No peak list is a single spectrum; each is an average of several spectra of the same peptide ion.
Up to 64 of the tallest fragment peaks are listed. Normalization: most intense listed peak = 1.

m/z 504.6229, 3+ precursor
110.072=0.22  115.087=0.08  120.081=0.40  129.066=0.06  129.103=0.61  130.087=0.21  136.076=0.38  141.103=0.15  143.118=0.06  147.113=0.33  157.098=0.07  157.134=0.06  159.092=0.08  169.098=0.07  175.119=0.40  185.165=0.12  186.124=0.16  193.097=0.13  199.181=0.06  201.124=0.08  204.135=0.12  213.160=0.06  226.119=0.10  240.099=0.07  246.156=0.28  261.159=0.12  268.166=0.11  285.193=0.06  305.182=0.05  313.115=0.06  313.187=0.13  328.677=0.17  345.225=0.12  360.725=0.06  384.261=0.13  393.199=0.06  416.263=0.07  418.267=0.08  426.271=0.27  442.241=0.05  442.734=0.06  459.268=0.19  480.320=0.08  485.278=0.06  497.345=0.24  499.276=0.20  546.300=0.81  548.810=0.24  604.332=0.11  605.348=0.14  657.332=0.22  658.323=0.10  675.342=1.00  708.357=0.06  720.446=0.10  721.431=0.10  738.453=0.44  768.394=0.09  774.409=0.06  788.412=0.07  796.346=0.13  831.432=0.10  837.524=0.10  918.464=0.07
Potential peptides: {"[Carbamidomethyl]-VKVLPSGVESNVAR": "80%", "VK[Carbamidomethyl]VLPSGVESNVAR": "15%"}
Too few site-determining ions to place the modification firmly.
Protein match: Sulfate adenylyltransferase subunit 1 (cysN, P23845); Residues: 278-291; Taxon: Escherichia coli
Peak assignments for the first candidate:
| m/z | ion |
|---|---|
| 129.10 | a1 |
| 157.10 | b1 |
| 175.12 | y1 |
| 185.17 | int(VL-CO) |
| 213.16 | int(VL) |
| 246.16 | y2 |
| 268.17 | b2-NH3 |
| 285.19 | b2 |
| 345.23 | y3 |
| 360.73 | b7-H2O^2 |
| 384.26 | b3 |
| 442.24 | y4-NH3 |
| 459.27 | y4 |
| 480.32 | b4-NH3 |
| 497.35 | b4 |
| 546.30 | y5 |
| 657.33 | y6-H2O |
| 658.32 | y6-NH3 |
| 675.34 | y6 |
| 720.45 | b7-H2O |
| 721.43 | b7-NH3 |
| 738.45 | b7 |
| 774.41 | y7 |
| 831.43 | y8 |
| 837.52 | b8 |
| 918.46 | y9 |

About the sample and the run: Source organism: Escherichia coli. Peptides were fragmented with HCD.